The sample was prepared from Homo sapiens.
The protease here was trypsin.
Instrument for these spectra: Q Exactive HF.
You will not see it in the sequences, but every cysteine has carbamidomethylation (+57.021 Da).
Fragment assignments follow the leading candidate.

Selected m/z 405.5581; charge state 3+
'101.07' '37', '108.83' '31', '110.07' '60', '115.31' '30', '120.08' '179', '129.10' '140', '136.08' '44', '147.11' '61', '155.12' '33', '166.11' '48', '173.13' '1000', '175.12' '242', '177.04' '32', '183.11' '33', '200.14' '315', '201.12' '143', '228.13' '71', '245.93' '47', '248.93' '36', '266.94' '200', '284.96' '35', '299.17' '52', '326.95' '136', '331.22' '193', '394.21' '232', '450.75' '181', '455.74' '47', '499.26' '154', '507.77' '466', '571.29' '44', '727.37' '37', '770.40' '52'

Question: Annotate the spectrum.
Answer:
175.12 → y1
331.22 → y2
166.11 → y2^2+
394.21 → y7^2+
450.75 → y8^2+
507.77 → y9^2+
201.12 → b2
571.29 → y5-17
499.26 → y9-17^2+
183.11 → b2-18
173.13 → a2
200.14 → LN-28 internal
228.13 → LN internal
299.17 → NIA internal
101.07 → Q immonium

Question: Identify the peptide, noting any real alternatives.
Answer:
  SLNIAQAADRR, 99%

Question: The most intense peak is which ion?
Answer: m/z 173.13 corresponds to a2, i.e. the first 2 residues (SL), charge 1+, minus CO.

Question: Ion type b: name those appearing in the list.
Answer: b2.

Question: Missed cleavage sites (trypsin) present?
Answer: 1: after R10.